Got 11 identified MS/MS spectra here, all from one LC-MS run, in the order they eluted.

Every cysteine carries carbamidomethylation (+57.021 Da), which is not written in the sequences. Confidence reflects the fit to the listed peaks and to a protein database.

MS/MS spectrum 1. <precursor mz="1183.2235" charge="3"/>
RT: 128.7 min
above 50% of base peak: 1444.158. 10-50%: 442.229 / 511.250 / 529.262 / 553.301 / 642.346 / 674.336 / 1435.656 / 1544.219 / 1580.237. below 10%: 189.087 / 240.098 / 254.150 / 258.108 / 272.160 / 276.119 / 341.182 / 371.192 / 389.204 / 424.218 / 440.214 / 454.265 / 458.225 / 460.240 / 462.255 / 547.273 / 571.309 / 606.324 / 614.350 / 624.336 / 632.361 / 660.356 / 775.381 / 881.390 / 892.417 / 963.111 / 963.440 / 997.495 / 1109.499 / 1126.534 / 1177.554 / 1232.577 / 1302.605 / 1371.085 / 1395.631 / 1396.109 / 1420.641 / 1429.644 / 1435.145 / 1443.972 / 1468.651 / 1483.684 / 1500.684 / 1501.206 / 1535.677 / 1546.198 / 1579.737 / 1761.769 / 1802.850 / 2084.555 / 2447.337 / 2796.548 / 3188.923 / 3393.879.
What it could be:
* STSLASIPGEEIQQSKEPEDSTSNQQTPDSIDK via the M+1 peak: 90%
PTMs: none
Protein: Neurabin-1 (PPP1R9A, Q9ULJ8)
Annotated peaks: 189.087 (b2), 254.150 (int(SLA-H2O)), 258.108 (b3-H2O), 272.160 (int(SLA)), 276.119 (b3), 371.192 (b4-H2O), 389.204 (b4), 442.229 (b5-H2O), 460.240 (b5), 462.255 (y4), 529.262 (b6-H2O), 547.273 (b6), 632.361 (a7), 642.346 (b7-H2O), 660.356 (b7), 674.336 (y6), 775.381 (y7), 881.390 (y16^2), 997.495 (b19-H2O^2), 1232.577 (y11), 1302.605 (y23^2), 1395.631 (y25^2), 1420.641 (y13), 1435.145 (y26-H2O^2), 1435.656 (y26-NH3^2), 1444.158 (y26^2), 1500.684 (y27^2), 1535.677 (y14), 1544.219 (y28^2), 1579.737 (y29^2), 1580.237 (y29^2 iso1), 1761.769 (y16)

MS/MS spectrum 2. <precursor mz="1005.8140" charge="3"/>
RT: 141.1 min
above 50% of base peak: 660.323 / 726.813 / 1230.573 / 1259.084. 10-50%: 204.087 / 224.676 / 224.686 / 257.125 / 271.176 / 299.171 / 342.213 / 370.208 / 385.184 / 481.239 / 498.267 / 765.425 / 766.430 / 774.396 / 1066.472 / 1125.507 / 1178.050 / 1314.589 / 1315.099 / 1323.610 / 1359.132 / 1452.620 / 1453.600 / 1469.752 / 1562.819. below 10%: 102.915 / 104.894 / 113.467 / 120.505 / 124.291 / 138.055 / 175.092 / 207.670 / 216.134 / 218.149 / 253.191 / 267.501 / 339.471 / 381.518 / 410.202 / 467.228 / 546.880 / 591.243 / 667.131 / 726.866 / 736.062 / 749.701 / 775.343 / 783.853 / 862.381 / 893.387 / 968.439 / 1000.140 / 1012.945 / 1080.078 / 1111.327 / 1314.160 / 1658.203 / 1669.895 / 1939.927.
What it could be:
* LGGAAQGPLPEASKGDLPSDSGFSDPESEAK via the M+1 peak: 90%
PTMs: none
Protein: Histone-lysine N-methyltransferase, H3 lysine-79 specific (DOT1L, Q8TEK3)
Annotated peaks: 216.134 (int(SK)), 218.149 (y2), 257.125 (int(AQG)), 271.176 (a4), 299.171 (b4), 342.213 (a5), 370.208 (b5), 481.239 (b6-NH3), 498.267 (b6), 591.243 (int(PSDSGF)), 660.323 (y6), 726.813 (y14^2), 765.425 (b9), 766.430 (b9 iso1), 775.343 (y7), 862.381 (y8), 968.439 (y19-NH3^2), 1066.472 (y10), 1125.507 (y22^2), 1178.050 (b25^2), 1230.573 (y24^2), 1259.084 (y25^2), 1314.589 (y26-NH3^2), 1315.099 (y26-NH3^2 iso1), 1452.620 (y14), 1562.819 (b17)

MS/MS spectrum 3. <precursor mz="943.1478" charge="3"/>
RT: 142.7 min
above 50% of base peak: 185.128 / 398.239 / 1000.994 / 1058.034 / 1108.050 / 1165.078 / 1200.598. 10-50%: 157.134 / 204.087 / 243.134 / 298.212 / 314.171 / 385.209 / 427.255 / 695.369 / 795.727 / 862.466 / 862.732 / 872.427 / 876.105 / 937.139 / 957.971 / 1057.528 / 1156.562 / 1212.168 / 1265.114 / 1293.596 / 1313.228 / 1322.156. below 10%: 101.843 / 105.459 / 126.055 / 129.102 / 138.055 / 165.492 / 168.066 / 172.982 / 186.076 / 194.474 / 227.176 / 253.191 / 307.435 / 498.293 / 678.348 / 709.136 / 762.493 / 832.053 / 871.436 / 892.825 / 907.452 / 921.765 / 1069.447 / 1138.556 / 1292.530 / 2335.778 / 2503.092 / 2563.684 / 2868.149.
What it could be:
* LALEANTISTASVRPAQEEQSMTPPGK via the M+1 peak: 90%
PTMs: none
Protein: Protein cramped-like (CRAMP1, Q96RY5)
Annotated peaks: 129.102 (y1-H2O), 157.134 (a2), 185.128 (b2), 243.134 (int(LE)), 298.212 (b3), 314.171 (int(ALE)), 385.209 (int(ALEA)), 398.239 (y4), 427.255 (b4), 498.293 (b5), 695.369 (b7-H2O), 862.466 (b17^2), 871.436 (y16^2), 937.139 (p-NH3^3), 1000.994 (y19^2), 1057.528 (y20^2), 1058.034 (y20^2 iso1), 1108.050 (y21^2), 1156.562 (y22-NH3^2), 1165.078 (y22^2), 1200.598 (y23^2), 1265.114 (y24^2)

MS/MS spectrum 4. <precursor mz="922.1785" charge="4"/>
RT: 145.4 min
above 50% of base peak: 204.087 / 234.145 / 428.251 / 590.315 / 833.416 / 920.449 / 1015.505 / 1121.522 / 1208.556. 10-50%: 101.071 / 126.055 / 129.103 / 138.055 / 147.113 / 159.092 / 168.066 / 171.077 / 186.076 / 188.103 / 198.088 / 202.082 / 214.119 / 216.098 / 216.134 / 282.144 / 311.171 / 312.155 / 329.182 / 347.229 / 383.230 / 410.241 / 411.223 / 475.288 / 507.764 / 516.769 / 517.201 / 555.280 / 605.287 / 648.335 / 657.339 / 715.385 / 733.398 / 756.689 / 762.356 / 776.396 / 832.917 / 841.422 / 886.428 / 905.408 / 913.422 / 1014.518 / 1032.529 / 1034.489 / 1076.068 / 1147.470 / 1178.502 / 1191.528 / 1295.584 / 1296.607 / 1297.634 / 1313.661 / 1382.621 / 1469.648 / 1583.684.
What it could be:
* QSLVPAHPMAPPSPSTTSSNNNSSSSSNSGWDQLSK via the M+1 peak: 90%
PTMs: none
Protein: RNA-binding motif, single-stranded-interacting protein 1 (RBMS1, P29558)
Annotated peaks: 101.071 (a1), 129.103 (y1-H2O), 147.113 (y1), 159.092 (imm W), 188.103 (a2), 198.088 (b2-H2O), 202.082 (int(SN)), 216.098 (b2), 216.134 (y2-H2O), 234.145 (y2), 282.144 (int(PPS)), 311.171 (b3-H2O), 312.155 (b3-NH3), 329.182 (b3), 347.229 (y3), 410.241 (b4-H2O), 411.223 (b4-NH3), 428.251 (b4), 475.288 (y4), 507.764 (b10-H2O^2), 516.769 (b10^2), 590.315 (y5), 605.287 (int(PAHPMA)), 648.335 (b13-H2O^2), 657.339 (b13^2), 715.385 (b7-H2O), 733.398 (b7), 776.396 (y6), 833.416 (y7), 841.422 (b17-H2O^2), 920.449 (y8), 1014.518 (b10-H2O), 1015.505 (b10-NH3), 1032.529 (b10), 1034.489 (y9), 1121.522 (y10), 1191.528 (y11-NH3), 1208.556 (y11), 1295.584 (y12), 1313.661 (b13), 1382.621 (y13), 1469.648 (y14), 1583.684 (y15)

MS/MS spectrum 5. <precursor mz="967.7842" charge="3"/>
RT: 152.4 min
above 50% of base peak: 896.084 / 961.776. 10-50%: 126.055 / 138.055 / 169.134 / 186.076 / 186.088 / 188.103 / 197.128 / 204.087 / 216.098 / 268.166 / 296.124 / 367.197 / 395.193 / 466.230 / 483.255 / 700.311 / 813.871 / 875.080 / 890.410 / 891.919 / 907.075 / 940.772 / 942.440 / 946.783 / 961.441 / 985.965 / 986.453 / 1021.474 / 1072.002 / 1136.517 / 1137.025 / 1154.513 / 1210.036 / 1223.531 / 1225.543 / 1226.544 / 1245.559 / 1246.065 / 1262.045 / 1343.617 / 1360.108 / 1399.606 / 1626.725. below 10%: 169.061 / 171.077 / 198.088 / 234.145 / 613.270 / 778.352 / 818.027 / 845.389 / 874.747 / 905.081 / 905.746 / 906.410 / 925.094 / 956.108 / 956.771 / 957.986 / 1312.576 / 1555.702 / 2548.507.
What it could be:
* QSPVAM[+15.9949]ETASTGVAGVSSAMDHTFSTTSK: 99%
PTMs: oxidation on M6
Precursor mass error: +4.8 ppm
Protein: Reticulon-1 (RTN1, Q16799)
Annotated peaks: 169.134 (int(PV-CO)), 188.103 (a2), 197.128 (int(PV)), 198.088 (b2-H2O), 216.098 (b2), 234.145 (y2), 268.166 (int(PVA)), 296.124 (b3-NH3), 395.193 (b4-NH3), 466.230 (b5-NH3), 483.255 (b5), 613.270 (y11^2), 700.311 (y13^2), 778.352 (y15^2), 813.871 (y16^2), 891.919 (y18^2), 896.084 (y27^3), 925.094 (y28^3), 942.440 (y19^2), 961.776 (p-H2O^3), 985.965 (y20^2), 1021.474 (y21^2), 1072.002 (y22^2), 1136.517 (y23^2), 1137.025 (y23^2 iso1), 1154.513 (y10), 1210.036 (y24^2), 1225.543 (y11), 1245.559 (y25^2), 1246.065 (y25^2 iso1), 1312.576 (y12), 1343.617 (y27^2), 1399.606 (y13), 1555.702 (y15), 1626.725 (y16)

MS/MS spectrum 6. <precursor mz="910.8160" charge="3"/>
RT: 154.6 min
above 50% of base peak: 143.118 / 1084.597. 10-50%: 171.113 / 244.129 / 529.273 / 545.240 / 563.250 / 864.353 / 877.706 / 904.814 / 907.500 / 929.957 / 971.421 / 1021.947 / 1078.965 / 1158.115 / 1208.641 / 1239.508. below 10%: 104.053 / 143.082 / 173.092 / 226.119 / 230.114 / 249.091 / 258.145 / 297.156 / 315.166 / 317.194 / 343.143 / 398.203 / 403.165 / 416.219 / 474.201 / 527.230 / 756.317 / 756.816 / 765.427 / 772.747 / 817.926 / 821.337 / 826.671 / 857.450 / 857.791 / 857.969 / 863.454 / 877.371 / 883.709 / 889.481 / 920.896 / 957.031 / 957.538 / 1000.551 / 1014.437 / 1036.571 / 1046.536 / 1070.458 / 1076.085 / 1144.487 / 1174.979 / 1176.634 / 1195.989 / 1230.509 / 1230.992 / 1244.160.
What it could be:
* AATATM[+15.9949]PASVVGQRPTIAMVTAINSQK: 90%
PTMs: oxidation on M6
Precursor mass error: +2.1 ppm
Protein: PHD finger protein 21A (PHF21A, Q96BD5)
Annotated peaks: 104.053 (imm M), 143.082 (b2), 173.092 (y3-NH3^2), 226.119 (b3-H2O), 230.114 (y4-NH3^2), 244.129 (b3), 249.091 (int(TM[+15.9949])), 258.145 (y2-NH3), 297.156 (b4-H2O), 315.166 (b4), 398.203 (b5-H2O), 403.165 (int(M[+15.9949]PAS)), 416.219 (b5), 545.240 (b6-H2O), 563.250 (b6), 765.427 (y14^2), 857.969 (y16^2), 863.454 (y25^3), 889.481 (p-CH4SO^3), 904.814 (p-H2O^3), 907.500 (y17^2), 957.031 (y18^2), 957.538 (y18^2 iso1), 1000.551 (y19^2), 1076.085 (y21-NH3^2), 1084.597 (y21^2), 1158.115 (y22^2), 1176.634 (y23-CH4SO^2), 1208.641 (y23^2), 1244.160 (y24^2)

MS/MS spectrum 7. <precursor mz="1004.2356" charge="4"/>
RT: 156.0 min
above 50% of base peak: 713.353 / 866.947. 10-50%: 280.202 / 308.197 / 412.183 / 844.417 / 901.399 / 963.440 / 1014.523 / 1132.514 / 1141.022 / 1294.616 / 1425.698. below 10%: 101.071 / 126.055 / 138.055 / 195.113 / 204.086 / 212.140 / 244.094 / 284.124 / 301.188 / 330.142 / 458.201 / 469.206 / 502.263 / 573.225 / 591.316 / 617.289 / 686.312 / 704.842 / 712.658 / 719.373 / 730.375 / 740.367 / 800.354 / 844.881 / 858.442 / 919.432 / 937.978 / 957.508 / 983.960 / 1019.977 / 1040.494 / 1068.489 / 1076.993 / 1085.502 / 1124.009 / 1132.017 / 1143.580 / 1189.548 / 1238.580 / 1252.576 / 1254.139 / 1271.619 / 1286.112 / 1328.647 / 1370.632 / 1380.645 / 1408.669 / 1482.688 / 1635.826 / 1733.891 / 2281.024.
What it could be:
* NSQQDLNTPDTRPAGLEEADQPPLPGEQGINLDNSGPK via the M+1 peak: 90%
PTMs: none
Protein: Nuclear receptor coactivator 6 (NCOA6, Q14686)
Annotated peaks: 101.071 (imm Q), 195.113 (int(PP)), 244.094 (int(QD)), 284.124 (int(PGE)), 301.188 (y3), 308.197 (int(PPL)), 330.142 (b3), 412.183 (int(ADQP)), 458.201 (b4), 469.206 (int(PGEQG)), 502.263 (y5), 573.225 (b5), 591.316 (int(PPLPGE)), 617.289 (y6), 686.312 (b6), 704.842 (y14-NH3^2), 713.353 (y14^2), 730.375 (y7), 800.354 (b7), 844.417 (y8), 858.442 (y17-NH3^2), 866.947 (y17^2), 901.399 (b8), 919.432 (b17^2), 957.508 (y9), 983.960 (b18^2), 1014.523 (y10), 1076.993 (b20^2), 1132.017 (b21-H2O^2), 1132.514 (b21-NH3^2), 1141.022 (b21^2), 1189.548 (b22^2), 1271.619 (y12), 1286.112 (b24-NH3^2), 1294.616 (b24^2), 1328.647 (y13), 1370.632 (b12), 1408.669 (y14-NH3), 1425.698 (y14), 1635.826 (y16), 2281.024 (b21)

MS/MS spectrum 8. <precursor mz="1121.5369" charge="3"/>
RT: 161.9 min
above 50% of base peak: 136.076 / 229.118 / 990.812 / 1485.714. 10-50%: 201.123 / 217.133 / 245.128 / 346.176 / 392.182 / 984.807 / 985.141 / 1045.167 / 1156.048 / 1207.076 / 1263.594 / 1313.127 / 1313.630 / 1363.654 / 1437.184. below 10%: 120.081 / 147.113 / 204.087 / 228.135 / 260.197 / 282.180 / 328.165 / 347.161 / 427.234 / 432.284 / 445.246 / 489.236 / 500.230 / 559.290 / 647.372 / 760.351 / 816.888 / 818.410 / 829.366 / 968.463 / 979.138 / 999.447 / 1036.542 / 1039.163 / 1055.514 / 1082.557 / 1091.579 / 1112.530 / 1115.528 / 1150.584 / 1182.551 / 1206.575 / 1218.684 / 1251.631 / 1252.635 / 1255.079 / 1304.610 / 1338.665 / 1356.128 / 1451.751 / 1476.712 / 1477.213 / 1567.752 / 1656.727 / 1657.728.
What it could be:
* DLYPFTVNTSNQGSRDDLSTNGGFQSQTAIK via the M+1 peak: 90%
PTMs: none
Protein: Dedicator of cytokinesis protein 10 (DOCK10, Q96BY6)
Annotated peaks: 120.081 (imm F), 136.076 (imm Y), 147.113 (y1), 201.123 (a2), 217.133 (int(PF-CO)), 229.118 (b2), 245.128 (int(PF)), 260.197 (y2), 328.165 (int(PFT-H2O)), 346.176 (int(PFT)), 392.182 (b3), 432.284 (y4), 445.246 (int(PFTV)), 489.236 (b4), 559.290 (int(PFTVN)), 647.372 (y6), 818.410 (b7-H2O), 990.812 (y28^3), 1036.542 (y10), 1045.167 (y29^3), 1055.514 (y20^2), 1112.530 (y21^2), 1115.528 (p-NH3^3), 1150.584 (y11), 1156.048 (y22^2), 1206.575 (y23^2), 1207.076 (y23^2 iso1), 1251.631 (y12), 1252.635 (y12 iso1), 1255.079 (y24-NH3^2), 1263.594 (y24^2), 1304.610 (y25-NH3^2), 1313.127 (y25^2), 1313.630 (y25^2 iso1), 1338.665 (y13), 1363.654 (y26^2), 1437.184 (y27^2), 1451.751 (y14), 1476.712 (y28-H2O^2), 1477.213 (y28-NH3^2), 1485.714 (y28^2)

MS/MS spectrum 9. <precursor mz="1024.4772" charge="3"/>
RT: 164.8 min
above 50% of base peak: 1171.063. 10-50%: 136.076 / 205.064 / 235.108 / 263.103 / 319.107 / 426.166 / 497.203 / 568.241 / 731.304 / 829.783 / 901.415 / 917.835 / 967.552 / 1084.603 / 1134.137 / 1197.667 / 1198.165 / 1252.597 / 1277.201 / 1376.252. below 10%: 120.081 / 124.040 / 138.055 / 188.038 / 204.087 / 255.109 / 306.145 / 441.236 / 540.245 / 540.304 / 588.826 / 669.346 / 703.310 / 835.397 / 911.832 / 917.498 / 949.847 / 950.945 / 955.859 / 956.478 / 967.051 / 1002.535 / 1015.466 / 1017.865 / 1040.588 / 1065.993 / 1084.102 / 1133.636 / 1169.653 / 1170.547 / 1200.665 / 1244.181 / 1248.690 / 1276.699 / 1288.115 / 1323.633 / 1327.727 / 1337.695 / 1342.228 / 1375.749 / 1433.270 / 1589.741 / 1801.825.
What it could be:
* DFYAAYPLTEVPN[+0.9840]GSNEDRGEVLEQEK: 85%
* none of these: 15%
PTMs: deamidation on N13
Precursor mass error: +1.8 ppm
Protein: Polycomb group RING finger protein 2 (PCGF2, P35227)
Annotated peaks: 120.081 (imm F), 136.076 (imm Y), 235.108 (a2), 263.103 (b2), 306.145 (int(YAA)), 426.166 (b3), 441.236 (int(PLTE)), 497.203 (b4), 540.245 (a5), 540.304 (int(PLTEV)), 568.241 (b5), 703.310 (a6), 731.304 (b6), 901.415 (y16^2), 950.945 (y17^2), 1015.466 (y18^2), 1065.993 (y19^2), 1171.063 (y21^2), 1252.597 (y22^2), 1288.115 (y23^2), 1323.633 (y24^2), 1589.741 (y14), 1801.825 (y16)

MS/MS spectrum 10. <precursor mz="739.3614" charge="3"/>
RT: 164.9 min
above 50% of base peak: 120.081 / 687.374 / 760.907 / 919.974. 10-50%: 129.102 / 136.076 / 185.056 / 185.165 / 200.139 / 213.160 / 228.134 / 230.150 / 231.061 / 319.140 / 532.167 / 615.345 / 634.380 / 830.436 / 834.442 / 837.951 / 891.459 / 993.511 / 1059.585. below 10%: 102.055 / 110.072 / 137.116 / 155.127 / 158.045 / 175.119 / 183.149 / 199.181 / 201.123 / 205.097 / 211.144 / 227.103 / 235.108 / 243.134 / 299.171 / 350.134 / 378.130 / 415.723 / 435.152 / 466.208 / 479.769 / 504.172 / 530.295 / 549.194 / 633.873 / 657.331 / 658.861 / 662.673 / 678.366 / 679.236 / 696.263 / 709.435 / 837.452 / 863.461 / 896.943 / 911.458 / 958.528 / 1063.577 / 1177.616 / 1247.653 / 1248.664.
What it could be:
* N[+0.9840]DFGNFFGSAVTKPSSSVTPR: 99%
PTMs: deamidation on N1
Precursor mass error: +3.5 ppm
Protein: Zinc finger CCCH domain-containing protein 7A (ZC3H7A, Q8IWR0)
Annotated peaks: 120.081 (imm F), 175.119 (y1), 201.123 (int(VT)), 205.097 (int(FG)), 228.134 (y4-NH3^2), 230.150 (int(TK)), 231.061 (b2), 319.140 (int(FGN)), 350.134 (a3), 378.130 (b3), 415.723 (y8^2), 435.152 (b4), 466.208 (int(FGNF)), 479.769 (y9^2), 530.295 (y10^2), 532.167 (b5-NH3), 549.194 (b5), 615.345 (y12^2), 658.861 (y13^2), 662.673 (y19^3), 678.366 (y14-H2O^2), 679.236 (b6-NH3), 687.374 (y14^2), 696.263 (b6), 760.907 (y15^2), 830.436 (y8), 834.442 (y16^2), 891.459 (y17^2), 911.458 (y18-NH3^2), 919.974 (y18^2), 958.528 (y9), 993.511 (y19^2), 1059.585 (y10)

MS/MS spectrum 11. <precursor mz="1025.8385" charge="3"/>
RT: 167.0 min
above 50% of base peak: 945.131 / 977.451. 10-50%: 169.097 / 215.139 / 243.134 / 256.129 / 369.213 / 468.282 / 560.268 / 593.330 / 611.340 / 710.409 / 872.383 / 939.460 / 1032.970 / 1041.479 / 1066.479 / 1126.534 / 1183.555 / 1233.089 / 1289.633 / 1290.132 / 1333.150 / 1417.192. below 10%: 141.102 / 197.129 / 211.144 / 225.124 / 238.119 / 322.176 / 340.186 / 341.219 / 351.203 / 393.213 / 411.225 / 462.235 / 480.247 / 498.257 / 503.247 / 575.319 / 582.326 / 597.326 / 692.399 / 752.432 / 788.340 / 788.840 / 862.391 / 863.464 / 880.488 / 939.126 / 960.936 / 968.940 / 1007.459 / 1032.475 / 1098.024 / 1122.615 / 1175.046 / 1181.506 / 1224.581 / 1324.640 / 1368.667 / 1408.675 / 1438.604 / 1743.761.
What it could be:
* ELPASLVNGLQPLPAHQEN[+0.9840]GFSTNGPSGDK: 98%
PTMs: deamidation on N19
Precursor mass error: -0.3 ppm
Protein: MAP7 domain-containing protein 1 (MAP7D1, Q3KQU3)
Annotated peaks: 141.102 (int(PA-CO)), 169.097 (int(PA)), 211.144 (int(LP)), 215.139 (a2), 225.124 (b2-H2O), 238.119 (int(PAS-H2O)), 243.134 (b2), 256.129 (int(PAS)), 322.176 (b3-H2O), 340.186 (b3), 369.213 (int(LPAS)), 393.213 (b4-H2O), 411.225 (b4), 468.282 (int(PASLV)), 480.247 (b5-H2O), 498.257 (b5), 503.247 (y5), 560.268 (y6), 582.326 (int(PASLVN)), 593.330 (b6-H2O), 611.340 (b6), 692.399 (b7-H2O), 710.409 (b7), 788.340 (y15^2), 788.840 (y15^2 iso1), 862.391 (y9), 863.464 (b9-H2O), 872.383 (y17^2), 945.131 (y28^3), 968.940 (y19-NH3^2), 977.451 (y19^2), 1032.475 (y20-H2O^2), 1032.970 (y20-NH3^2), 1041.479 (y20^2), 1066.479 (y11), 1098.024 (y21^2), 1122.615 (b11), 1126.534 (y22^2), 1175.046 (y23-NH3^2), 1181.506 (y12), 1183.555 (y23^2), 1224.581 (y24-NH3^2), 1233.089 (y24^2), 1289.633 (y25^2), 1290.132 (y25^2 iso1), 1324.640 (y26-NH3^2), 1333.150 (y26^2), 1368.667 (y27^2), 1408.675 (y28-NH3^2), 1417.192 (y28^2), 1438.604 (y14), 1743.761 (y17)

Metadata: Species: Homo sapiens. Recorded for this sample: material: cells; strain: 143B.TK- and its rho0 derivative (mixed); method: SILAC labelling, Q Exactive; silac mix: rho0 cells versus parental 143B.TK- cells. Digestion: trypsin. For these spectra the fragmentation method was HCD.